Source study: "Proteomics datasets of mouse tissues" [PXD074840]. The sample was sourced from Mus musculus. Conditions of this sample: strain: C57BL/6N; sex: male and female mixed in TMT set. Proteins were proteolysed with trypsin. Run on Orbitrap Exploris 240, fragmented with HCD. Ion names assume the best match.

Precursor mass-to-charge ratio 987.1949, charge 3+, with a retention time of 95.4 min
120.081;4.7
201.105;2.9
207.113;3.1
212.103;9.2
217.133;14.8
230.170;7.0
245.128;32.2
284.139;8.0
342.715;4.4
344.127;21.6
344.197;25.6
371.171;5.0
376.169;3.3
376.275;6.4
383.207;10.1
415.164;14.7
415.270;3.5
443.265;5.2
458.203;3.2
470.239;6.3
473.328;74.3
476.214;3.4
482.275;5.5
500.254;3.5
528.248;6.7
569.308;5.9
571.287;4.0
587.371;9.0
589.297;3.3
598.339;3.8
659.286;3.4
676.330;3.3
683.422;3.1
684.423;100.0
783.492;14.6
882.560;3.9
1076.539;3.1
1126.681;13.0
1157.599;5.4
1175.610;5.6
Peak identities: [(376.28, "y1"), (473.33, "y2"), (587.37, "y3"), (684.42, "y4"), (342.72, "y4(2+)"), (783.49, "y5"), (882.56, "y6"), (1126.68, "y8"), (1076.54, "b10"), (1175.61, "b11"), (476.21, "b5-H2O"), (589.30, "b6-H2O"), (676.33, "b7-H2O"), (1157.60, "b11-H2O"), (207.11, "a2"), (212.10, "int PN"), (217.13, "int PF-CO"), (245.13, "int PF"), (284.14, "int PW"), (344.13, "int PMD"), (344.20, "int PFV"), (371.17, "int SPW"), (376.17, "int MPF"), (383.21, "int PWV"), (415.16, "int PMDA"), (443.27, "int PFVV"), (470.24, "int SPWV"), (482.28, "int PWVV"), (528.25, "int PMDAL"), (659.29, "int PMDALM"), (120.08, "Imm-F"), (230.17, "cleaved tag")]
Candidates, best first:
#1 SFGTTISPWVVPMDALMPFVVPNPK(tmt)	90%
Modifications: a TMT 6/10/11-plex tag on K25
Elemental formula: C137[13C]4H216N29[15N]O35S2
Monoisotopic mass: 2958.5590 Da
Backbone bonds with an ion: 9 of 24
From protein: Fumarylacetoacetase (Fah, P35505)
Position in protein: 254-278
Protein's organism: Mus musculus